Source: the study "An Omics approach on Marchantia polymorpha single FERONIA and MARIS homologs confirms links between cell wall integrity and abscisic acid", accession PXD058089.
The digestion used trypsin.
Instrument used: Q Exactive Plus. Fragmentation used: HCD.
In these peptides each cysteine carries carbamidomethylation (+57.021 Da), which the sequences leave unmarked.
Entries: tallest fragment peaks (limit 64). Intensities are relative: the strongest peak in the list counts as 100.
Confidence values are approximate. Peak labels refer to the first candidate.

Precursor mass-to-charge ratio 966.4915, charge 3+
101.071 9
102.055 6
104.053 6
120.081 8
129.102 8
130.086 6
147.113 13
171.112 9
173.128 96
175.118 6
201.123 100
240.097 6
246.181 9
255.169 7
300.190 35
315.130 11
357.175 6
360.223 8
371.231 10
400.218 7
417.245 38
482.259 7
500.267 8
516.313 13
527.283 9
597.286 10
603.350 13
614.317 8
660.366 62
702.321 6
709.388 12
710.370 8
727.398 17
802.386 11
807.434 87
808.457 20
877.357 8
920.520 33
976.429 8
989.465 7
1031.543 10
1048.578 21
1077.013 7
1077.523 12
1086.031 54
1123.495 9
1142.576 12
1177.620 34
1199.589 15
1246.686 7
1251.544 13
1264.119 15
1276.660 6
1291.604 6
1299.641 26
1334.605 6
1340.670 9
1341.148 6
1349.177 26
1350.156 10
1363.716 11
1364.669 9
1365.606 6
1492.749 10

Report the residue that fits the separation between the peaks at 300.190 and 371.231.
It works out to 71.041, which fits alanine (A) (residue mass 71.037).

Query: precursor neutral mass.
By the relation M = (m/z − 1.00728) × 3, M is 2896.453 Da.

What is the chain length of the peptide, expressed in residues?
The peptide has 27 residues.

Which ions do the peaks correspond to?
b2	201.123
a2	173.128
y8	807.434
y7	660.366
y20²⁺	1086.031
y4	417.245
b3	300.190
y11	1177.620
y9	920.520
y25²⁺	1349.177
y24²⁺	1299.641
y10	1048.578
b7	727.398
y23²⁺	1264.119
y22²⁺	1199.589
y5	516.313
y6	603.350
y1	147.113
y20-NH3²⁺	1077.523
y21²⁺	1142.576
b7-H2O	709.388
internal-AEN	315.130
y13	1363.716
b15-H2O²⁺	802.386
b4	371.231
y14	1492.749
b6-NH3	597.286
y10-NH3	1031.543
y25-NH3²⁺	1340.670
Imm-Q	101.071
internal-VA	171.112
y2	246.181
y1-H2O	129.102
b6	614.317
y3	360.223
Imm-F	120.081
b5	500.267
b7-NH3	710.370
y4-NH3	400.218
b5-H2O	482.259
b18²⁺	989.465
Imm-E	102.055
y1-NH3	130.086
internal-ENL	357.175

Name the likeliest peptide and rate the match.
TVVAENLPEDHSIESVEQLFGSVGNVK (0.99)

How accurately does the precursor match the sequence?
The error is +2.5 ppm relative to the theoretical m/z of 966.4891.

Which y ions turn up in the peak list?
y1, y2, y3, y4, y5, y6, y7, y8, y9, y10, y11, y13, y14, y20, y21, y22, y23, y24 and y25.

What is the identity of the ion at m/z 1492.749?
m/z 1492.749 is y14: the last 14 residues (ESVEQLFGSVGNVK), charge 1+.